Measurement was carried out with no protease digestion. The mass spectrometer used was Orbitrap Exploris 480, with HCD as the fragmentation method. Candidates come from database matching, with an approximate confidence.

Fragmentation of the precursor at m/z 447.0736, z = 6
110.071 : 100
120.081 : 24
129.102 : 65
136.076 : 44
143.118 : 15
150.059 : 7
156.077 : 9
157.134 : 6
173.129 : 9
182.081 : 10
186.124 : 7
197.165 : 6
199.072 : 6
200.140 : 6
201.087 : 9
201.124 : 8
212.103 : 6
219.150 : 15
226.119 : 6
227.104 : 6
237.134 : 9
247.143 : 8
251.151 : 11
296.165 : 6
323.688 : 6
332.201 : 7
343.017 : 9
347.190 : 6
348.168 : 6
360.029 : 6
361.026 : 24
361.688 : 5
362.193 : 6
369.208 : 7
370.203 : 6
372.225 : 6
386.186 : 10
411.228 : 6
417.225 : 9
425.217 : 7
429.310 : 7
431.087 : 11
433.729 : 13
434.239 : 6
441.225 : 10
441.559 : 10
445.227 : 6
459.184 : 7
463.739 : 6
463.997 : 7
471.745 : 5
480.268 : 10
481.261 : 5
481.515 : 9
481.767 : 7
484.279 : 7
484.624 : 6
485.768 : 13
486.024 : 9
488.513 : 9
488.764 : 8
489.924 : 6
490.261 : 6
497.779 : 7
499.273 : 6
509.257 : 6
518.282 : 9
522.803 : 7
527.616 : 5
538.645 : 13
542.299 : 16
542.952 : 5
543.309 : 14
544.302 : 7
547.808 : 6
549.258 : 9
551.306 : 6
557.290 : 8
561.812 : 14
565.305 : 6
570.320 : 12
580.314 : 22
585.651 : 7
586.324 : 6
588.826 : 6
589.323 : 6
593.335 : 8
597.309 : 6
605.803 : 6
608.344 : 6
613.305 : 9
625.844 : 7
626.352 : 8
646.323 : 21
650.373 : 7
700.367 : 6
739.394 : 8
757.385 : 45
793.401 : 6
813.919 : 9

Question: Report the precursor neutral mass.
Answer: Using (m/z − 1.00728) × 6, the mass is 2676.398 Da.

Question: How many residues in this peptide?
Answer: It contains 23 residues.

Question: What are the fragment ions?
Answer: 150.06 [y1 +M] | 386.19 [y3 +HV] | 499.27 [y4 +L] | 129.10 [b2^2 +KK] | 372.23 [b3 +D] | 739.39 [b6 +VHM] | 370.20 [b6^2] | 551.31 [b9^2 +PKH] | 813.92 [b14^2] | 542.95 [b14^3] | 585.65 [b15^3 +K] | 481.26 [y4-18] | 296.17 [b5-17^2] | 361.69 [b6-17^2] | 542.30 [b9-18^2] | 425.22 [internal-NVPN] | 110.07 [imm. H]

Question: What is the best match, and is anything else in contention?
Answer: KKDVHMPKHPELADKNVPNLHVM (prob. 99%)